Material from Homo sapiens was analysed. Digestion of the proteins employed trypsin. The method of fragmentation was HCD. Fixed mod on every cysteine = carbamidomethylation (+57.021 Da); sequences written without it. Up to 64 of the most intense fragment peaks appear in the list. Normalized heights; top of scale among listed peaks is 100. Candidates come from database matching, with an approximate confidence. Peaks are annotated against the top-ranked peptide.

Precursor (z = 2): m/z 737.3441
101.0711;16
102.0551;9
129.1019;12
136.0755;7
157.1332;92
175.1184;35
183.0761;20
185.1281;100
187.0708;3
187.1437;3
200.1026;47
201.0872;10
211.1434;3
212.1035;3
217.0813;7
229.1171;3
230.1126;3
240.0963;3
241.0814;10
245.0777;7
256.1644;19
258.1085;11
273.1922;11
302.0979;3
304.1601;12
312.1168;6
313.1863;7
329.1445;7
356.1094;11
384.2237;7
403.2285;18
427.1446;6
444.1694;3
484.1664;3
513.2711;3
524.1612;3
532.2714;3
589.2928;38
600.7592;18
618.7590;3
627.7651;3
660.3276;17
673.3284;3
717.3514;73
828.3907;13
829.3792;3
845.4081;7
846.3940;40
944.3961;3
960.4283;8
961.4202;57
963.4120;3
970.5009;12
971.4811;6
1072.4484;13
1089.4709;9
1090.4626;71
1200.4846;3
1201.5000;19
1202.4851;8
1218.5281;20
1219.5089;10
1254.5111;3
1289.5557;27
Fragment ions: 175.1184 -> y1; 304.1601 -> y2; 403.2285 -> y3; 532.2714 -> y4; 589.2928 -> y5; 660.3276 -> y6; 717.3514 -> y7; 846.3940 -> y8; 961.4202 -> y9; 1090.4626 -> y10; 1218.5281 -> y11; 1289.5557 -> y12; 185.1281 -> b2; 256.1644 -> b3; 384.2237 -> b4; 513.2711 -> b5; 828.3907 -> y8-H2O; 944.3961 -> y9-NH3; 1072.4484 -> y10-H2O; 1201.5000 -> y11-NH3; 600.7592 -> y11-H2O^2+; 157.1332 -> a2; 187.0708 -> internal Q[Deamidated]G; 200.1026 -> internal AQ; 217.0813 -> internal ED-CO; 229.1171 -> internal EV; 230.1126 -> internal QE-CO; 240.0963 -> internal QE-H2O; 245.0777 -> internal ED; 258.1085 -> internal QE; 302.0979 -> internal DQ[Deamidated]G; 313.1863 -> internal LAQ; 329.1445 -> internal AQE; 444.1694 -> internal AQED; 101.0711 -> imm. Q; 102.0551 -> imm. E
Top candidate: ALAQEDQ[Deamidated]GAGEVER [0.99]
Chemical formula: C59H96N18O26; Calculated mass: 1472.6743 Da; Backbone bonds with an ion: 12 of 13; Source protein: Spectrin beta chain, non-erythrocytic 2 (SPTBN2, O15020); Position in protein: 1448-1461; Neutral mass: 1472.674 Da